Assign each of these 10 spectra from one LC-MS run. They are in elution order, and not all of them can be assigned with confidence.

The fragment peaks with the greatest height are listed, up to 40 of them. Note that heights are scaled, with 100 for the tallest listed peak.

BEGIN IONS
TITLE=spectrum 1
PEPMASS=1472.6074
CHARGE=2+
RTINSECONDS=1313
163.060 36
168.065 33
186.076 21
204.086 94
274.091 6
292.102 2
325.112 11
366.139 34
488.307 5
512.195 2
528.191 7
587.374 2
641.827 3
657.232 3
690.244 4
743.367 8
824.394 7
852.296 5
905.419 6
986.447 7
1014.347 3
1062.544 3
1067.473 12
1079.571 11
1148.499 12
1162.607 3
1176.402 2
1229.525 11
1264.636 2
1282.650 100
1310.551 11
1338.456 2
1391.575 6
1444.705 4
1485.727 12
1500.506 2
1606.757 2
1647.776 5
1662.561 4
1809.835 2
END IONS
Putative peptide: YNNTVEIVK, glycosylated (about 1865 Da of glycan, composition uncertain), 90%
Observed mass: 2943.200 Da
Annotated peaks:
* 488.307 = y4
* 587.374 = y5
* 168.065 = HexNAc-2H2O oxonium
* 186.076 = HexNAc-H2O oxonium
* 204.086 = HexNAc oxonium
* 366.139 = HexHexNAc oxonium
* 528.191 = Hex2HexNAc oxonium
* 641.827 = Y1 2+
* 743.367 = Y2 2+
* 824.394 = Y3 2+
* 905.419 = Y4 2+
* 986.447 = Y5 2+
* 1079.571 = Y0
* 1282.650 = Y1
* 1485.727 = Y2
* 1647.776 = Y3
* 1809.835 = Y4

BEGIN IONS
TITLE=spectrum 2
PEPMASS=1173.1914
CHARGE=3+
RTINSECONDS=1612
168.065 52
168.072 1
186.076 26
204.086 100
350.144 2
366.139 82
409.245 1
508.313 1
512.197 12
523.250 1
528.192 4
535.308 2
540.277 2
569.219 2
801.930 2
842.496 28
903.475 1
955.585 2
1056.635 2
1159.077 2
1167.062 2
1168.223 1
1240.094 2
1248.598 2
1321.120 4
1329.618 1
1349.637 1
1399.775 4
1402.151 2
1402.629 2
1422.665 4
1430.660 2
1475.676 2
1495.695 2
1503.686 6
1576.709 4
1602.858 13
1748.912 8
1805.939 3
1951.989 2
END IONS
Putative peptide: ASNATLPPITVTSK carrying about 2118 Da of N-glycan of unsettled composition, 90%
Observed mass: 3516.552 Da
Annotated peaks:
* 535.308 = y5
* 842.496 = y8
* 955.585 = y9
* 1056.635 = y10
* 540.277 = b6-H2O
* 168.065 = HexNAc-2H2O oxonium
* 186.076 = HexNAc-H2O oxonium
* 204.086 = HexNAc oxonium
* 366.139 = HexHexNAc oxonium
* 512.197 = HexHexNAcFuc oxonium
* 528.192 = Hex2HexNAc oxonium
* 801.930 = Y1 2+
* 903.475 = Y2 2+
* 1399.775 = Y0
* 1602.858 = Y1
* 1748.912 = Y1+Fuc
* 1805.939 = Y2
* 1951.989 = Y2+Fuc
* 409.245 = int(TLPP)
* 508.313 = int(PPITV)

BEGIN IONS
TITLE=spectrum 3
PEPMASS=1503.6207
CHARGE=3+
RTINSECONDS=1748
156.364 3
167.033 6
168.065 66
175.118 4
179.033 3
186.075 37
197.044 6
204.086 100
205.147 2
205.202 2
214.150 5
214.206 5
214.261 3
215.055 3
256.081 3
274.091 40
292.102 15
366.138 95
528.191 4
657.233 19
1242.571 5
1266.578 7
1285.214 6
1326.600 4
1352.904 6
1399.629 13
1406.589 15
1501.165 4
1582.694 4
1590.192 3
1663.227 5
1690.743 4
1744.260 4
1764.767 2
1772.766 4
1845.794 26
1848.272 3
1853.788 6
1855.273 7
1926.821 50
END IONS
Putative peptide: unassigned
Observed mass: 4507.840 Da

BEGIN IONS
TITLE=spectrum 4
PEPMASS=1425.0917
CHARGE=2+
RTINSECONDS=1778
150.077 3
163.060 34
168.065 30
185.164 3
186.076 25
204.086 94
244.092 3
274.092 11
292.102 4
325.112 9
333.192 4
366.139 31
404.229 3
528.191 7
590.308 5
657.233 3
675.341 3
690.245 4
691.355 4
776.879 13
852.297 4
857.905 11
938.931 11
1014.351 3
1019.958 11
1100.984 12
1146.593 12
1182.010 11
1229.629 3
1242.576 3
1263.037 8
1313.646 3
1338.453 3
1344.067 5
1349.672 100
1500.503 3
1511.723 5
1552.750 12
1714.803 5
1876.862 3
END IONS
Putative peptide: VINETWAWK plus an N-glycan near 1703 Da; its composition is open, 90%
Observed mass: 2848.169 Da
Annotated peaks:
* 333.192 = y2
* 404.229 = y3
* 590.308 = y4
* 691.355 = y5
* 185.164 = a2
* 168.065 = HexNAc-2H2O oxonium
* 186.076 = HexNAc-H2O oxonium
* 204.086 = HexNAc oxonium
* 366.139 = HexHexNAc oxonium
* 528.191 = Hex2HexNAc oxonium
* 675.341 = Y1 2+
* 776.879 = Y2 2+
* 857.905 = Y3 2+
* 938.931 = Y4 2+
* 1019.958 = Y5 2+
* 1146.593 = Y0
* 1349.672 = Y1
* 1552.750 = Y2
* 1714.803 = Y3
* 1876.862 = Y4
* 244.092 = int(NE)

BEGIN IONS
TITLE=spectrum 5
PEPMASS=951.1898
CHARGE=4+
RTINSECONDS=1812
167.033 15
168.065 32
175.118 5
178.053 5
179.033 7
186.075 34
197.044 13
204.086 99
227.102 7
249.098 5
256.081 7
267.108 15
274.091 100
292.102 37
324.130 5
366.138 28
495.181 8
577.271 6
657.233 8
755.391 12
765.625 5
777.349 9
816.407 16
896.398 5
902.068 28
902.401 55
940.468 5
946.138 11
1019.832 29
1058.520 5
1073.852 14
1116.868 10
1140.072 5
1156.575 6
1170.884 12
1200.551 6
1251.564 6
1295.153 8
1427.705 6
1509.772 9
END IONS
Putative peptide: no peptide assigned
Observed mass: 3800.730 Da

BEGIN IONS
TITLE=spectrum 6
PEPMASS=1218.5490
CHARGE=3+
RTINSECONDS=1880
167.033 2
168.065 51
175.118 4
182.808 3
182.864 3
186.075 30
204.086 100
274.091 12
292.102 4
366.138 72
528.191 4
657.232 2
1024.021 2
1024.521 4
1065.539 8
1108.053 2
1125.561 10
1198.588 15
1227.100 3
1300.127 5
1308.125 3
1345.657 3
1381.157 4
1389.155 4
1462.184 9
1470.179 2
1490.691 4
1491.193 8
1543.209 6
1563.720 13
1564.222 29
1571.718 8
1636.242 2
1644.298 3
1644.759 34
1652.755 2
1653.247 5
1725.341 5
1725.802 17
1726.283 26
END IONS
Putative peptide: unassigned
Observed mass: 3652.625 Da

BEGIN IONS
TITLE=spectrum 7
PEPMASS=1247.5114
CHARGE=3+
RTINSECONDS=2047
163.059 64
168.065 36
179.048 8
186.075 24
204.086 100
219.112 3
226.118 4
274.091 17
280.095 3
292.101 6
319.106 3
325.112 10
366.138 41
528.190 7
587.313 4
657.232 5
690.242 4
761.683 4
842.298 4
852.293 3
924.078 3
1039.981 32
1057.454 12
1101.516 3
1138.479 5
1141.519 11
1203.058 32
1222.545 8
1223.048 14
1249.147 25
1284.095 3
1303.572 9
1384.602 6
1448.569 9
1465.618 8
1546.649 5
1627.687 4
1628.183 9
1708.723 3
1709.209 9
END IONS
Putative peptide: not identified
Observed mass: 3739.512 Da

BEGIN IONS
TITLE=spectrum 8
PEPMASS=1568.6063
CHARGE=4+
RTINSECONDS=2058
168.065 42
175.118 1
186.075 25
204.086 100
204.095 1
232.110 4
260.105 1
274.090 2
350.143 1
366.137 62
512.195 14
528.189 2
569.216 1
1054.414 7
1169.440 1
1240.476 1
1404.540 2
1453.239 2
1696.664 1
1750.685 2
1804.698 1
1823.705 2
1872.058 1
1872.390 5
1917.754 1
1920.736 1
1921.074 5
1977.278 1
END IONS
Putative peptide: not identified
Observed mass: 6270.396 Da

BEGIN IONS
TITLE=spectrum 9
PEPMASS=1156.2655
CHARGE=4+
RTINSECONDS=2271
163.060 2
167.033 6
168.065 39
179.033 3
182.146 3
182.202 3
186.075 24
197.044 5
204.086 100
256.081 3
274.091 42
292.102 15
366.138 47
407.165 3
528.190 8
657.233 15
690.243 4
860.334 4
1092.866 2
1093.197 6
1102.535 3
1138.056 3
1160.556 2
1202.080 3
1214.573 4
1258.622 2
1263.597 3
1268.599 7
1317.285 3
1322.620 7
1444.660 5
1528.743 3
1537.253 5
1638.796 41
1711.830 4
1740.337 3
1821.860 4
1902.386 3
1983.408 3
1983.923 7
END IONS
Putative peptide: not identified
Observed mass: 4621.033 Da

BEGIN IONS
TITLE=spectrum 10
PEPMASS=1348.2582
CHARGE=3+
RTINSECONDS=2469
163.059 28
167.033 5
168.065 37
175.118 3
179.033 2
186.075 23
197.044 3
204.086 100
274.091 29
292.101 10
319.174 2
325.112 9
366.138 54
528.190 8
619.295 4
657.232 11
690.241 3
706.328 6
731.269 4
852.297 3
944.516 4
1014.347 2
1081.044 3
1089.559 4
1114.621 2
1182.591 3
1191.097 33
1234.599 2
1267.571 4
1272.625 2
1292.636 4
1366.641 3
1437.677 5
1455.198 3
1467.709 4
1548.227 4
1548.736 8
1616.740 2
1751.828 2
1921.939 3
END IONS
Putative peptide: AGAFLGLTNVAVMNLSGNC[Carbamidomethyl]LR with an N-glycan of about 1865 Da, composition not settled, 90%
Observed mass: 4041.753 Da
Annotated peaks:
* 175.118 = y1
* 619.295 = y5
* 706.328 = y6
* 1234.599 = y11
* 944.516 = b10
* 1114.621 = b12
* 168.065 = HexNAc-2H2O oxonium
* 186.075 = HexNAc-H2O oxonium
* 204.086 = HexNAc oxonium
* 366.138 = HexHexNAc oxonium
* 528.190 = Hex2HexNAc oxonium
* 1089.559 = Y0 2+
* 1191.097 = Y1 2+
* 1292.636 = Y2 2+

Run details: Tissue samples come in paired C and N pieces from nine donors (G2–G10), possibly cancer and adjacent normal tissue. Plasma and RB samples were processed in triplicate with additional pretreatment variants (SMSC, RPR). Proteins were cut into peptides with trypsin. The data were collected using HCD fragmentation.